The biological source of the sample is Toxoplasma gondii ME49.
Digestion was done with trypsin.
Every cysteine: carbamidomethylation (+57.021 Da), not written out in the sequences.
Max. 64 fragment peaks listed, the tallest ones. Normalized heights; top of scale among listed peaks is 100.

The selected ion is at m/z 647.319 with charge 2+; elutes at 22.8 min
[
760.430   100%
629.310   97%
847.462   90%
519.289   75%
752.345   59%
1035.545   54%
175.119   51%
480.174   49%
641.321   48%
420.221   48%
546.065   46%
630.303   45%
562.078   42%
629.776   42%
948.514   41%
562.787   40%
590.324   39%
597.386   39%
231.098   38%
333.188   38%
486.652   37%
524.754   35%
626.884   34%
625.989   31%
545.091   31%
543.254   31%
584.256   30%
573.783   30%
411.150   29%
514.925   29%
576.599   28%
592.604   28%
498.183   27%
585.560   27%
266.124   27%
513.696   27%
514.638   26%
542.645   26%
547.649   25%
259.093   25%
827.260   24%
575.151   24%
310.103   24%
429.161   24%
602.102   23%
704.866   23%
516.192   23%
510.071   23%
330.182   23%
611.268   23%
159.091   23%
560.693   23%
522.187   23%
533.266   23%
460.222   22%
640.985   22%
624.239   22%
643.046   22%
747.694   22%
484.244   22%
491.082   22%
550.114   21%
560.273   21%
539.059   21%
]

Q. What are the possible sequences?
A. EESTSLGAVSSAR
Probability correct: 99%

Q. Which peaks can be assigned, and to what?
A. y1 (175.119) | a2 (231.098) | b2 (259.093) | y3 (333.188) | y4 (420.221) | b4-H2O (429.161) | b5-H2O (516.192) | y5 (519.289) | y6 (590.324) | y8 (760.430) | y9 (847.462) | y10 (948.514) | y11 (1035.545)

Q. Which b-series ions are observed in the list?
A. b2.

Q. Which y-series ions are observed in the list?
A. y1, y3, y4, y5, y6, y8, y9, y10 and y11.

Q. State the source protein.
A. Transcription initiation factor IIF subunit alpha (TGME49_289950, S8EX22), residues 38 to 50.